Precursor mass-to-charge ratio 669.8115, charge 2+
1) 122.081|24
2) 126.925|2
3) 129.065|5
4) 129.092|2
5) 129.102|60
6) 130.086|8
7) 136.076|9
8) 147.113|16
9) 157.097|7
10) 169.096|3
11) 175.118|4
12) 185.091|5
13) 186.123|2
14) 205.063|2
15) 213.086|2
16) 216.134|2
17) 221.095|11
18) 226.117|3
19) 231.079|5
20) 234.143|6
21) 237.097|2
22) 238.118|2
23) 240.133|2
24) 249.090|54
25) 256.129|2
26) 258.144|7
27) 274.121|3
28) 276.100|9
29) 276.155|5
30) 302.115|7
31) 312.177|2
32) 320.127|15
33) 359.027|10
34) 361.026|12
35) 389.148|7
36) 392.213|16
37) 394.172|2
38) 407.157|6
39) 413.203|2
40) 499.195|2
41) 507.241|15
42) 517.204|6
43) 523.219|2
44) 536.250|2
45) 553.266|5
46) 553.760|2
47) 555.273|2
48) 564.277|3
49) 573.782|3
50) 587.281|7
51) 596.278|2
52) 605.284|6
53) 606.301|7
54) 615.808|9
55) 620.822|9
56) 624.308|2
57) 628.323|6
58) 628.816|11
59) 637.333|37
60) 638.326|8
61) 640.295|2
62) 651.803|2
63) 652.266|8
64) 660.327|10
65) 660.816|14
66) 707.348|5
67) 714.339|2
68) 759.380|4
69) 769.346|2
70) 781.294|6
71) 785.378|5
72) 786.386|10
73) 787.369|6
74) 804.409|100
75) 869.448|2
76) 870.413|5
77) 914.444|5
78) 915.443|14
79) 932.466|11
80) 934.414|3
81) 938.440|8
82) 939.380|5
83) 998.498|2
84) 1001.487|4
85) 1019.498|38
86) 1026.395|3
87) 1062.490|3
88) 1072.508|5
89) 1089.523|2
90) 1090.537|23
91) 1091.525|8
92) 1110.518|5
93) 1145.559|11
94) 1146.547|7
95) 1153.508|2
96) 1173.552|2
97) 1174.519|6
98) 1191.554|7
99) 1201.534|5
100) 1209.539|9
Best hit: M[Oxidation]TASQPTVDGTSK, 0.99
Monoisotopic mass: 1337.6133 Da
Cleavages seen: 10 of 12
Cleavage: one end was not made by the enzyme
Fragment ions:
804.409  y8
129.102  y1-H2O
249.090  b2
1019.498  y10
1090.537  y11
392.213  y4
147.113  y1
320.127  b3
507.241  y5
915.443  y9-NH3
221.095  a2
932.466  y9
130.086  y1-NH3
302.115  b3-H2O
389.148  b4-H2O
606.301  y6
407.157  b4
234.143  y2
517.204  b5-H2O
185.091  b2-CH4SO
231.079  b2-H2O
707.348  y7
1001.487  y10-H2O
226.117  int QP
216.134  y2-H2O
413.203  int PTVD
256.129  b3-CH4SO

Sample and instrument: The sample was digested using trypsin. Fragmentation type: HCD.